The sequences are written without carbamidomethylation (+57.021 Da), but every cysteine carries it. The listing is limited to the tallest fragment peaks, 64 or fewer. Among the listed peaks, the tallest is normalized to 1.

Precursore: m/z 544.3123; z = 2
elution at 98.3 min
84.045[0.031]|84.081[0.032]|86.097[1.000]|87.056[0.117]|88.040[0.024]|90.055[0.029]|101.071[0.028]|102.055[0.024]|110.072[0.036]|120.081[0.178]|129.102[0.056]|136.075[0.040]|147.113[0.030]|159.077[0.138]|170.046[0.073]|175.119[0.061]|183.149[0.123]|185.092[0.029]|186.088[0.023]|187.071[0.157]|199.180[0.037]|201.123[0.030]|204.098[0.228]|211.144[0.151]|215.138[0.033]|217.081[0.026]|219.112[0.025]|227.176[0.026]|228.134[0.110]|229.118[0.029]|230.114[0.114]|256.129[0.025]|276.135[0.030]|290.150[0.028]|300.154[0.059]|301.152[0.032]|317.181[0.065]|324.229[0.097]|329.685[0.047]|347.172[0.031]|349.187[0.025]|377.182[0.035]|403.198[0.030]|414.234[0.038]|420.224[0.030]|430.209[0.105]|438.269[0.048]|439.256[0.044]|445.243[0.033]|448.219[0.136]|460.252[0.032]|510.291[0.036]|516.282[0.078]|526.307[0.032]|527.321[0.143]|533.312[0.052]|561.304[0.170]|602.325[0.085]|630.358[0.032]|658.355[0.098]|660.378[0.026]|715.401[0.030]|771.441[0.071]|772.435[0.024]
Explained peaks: 86.097 (imm. L/I); 87.056 (imm. N); 90.055 (y1); 120.081 (imm. F); 159.077 (b2); 183.149 (internal LP-CO); 186.088 (y2-H2O); 187.071 (y2-NH3); 199.180 (internal IL-CO); 204.098 (y2); 211.144 (internal LP); 219.112 (internal AF); 227.176 (internal IL); 228.134 (internal LN); 230.114 (b3); 276.135 (internal GAF); 290.150 (internal AFA); 300.154 (y3-NH3); 317.181 (y3); 324.229 (internal LPI); 347.172 (internal GAFA); 349.187 (a4); 377.182 (b4); 420.224 (a5); 430.209 (b5-H2O); 438.269 (internal PILN); 448.219 (b5); 510.291 (y5-NH3); 527.321 (y5); 533.312 (a6); 561.304 (b6); 630.358 (a7); 658.355 (b7); 771.441 (b8)
Top candidate: TGAFALPILNA
Assignment confidence: almost certain, 99%
Mods: none; Chemical formula: C51H82N12O14; Precursor mass error: +2.5 ppm; Share of listed intensity explained: 77%; Backbone bonds with an ion: 9 of 10; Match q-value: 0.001; From protein: Probable ATP-dependent RNA helicase DDX47 (DDX47, Q9H0S4); Location: 75-85; Organism: Homo sapiens

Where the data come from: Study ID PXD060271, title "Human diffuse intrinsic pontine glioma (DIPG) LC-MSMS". The sample was sourced from Homo sapiens. Experimental condition: material: cells; extract: anti-Flag immunoprecipitation. Protease for the digest: trypsin. Spectra were acquired by HCD fragmentation; the instrument was Q Exactive HF.